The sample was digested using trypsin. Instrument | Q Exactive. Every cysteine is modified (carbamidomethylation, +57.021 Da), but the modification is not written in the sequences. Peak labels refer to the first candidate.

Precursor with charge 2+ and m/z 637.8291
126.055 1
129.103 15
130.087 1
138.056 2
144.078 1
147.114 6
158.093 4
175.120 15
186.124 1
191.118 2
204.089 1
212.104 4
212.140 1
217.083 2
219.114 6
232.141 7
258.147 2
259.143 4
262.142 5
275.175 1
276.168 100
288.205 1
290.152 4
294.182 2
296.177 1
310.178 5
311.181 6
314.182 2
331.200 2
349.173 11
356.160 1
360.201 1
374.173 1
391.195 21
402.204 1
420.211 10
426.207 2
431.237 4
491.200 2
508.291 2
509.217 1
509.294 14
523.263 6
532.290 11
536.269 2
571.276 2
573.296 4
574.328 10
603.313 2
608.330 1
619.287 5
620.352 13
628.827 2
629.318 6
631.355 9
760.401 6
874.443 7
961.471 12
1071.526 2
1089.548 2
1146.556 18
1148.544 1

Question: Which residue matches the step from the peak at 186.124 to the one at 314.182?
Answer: The peaks are 128.058 apart, matching glutamine (Q) with residue mass 128.059.

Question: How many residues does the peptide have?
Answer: Length: 12 residues.

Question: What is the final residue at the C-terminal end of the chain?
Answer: It is arginine (R).

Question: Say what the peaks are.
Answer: 175.120 is y1 | 232.141 is y2 | 360.201 is y3 | 431.237 is y4 | 532.290 is y5 | 631.355 is y6 | 760.401 is y7 | 874.443 is y8 | 961.471 is y9 | 1089.548 is y10 | 1146.556 is y11 | 186.124 is b2 | 314.182 is b3 | 158.093 is y1-17 | 1071.526 is y10-18 | 536.269 is y10-18^2 | 296.177 is b3-18 | 628.827 is p-18^2 | 629.318 is p-17^2

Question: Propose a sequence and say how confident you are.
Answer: KGQSNEVTAQGR (confident)

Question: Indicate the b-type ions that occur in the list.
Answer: b2 and b3.

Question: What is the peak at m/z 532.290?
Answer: The peak at m/z 532.290 comes from y5, that is, the last 5 residues (TAQGR), charge 1+.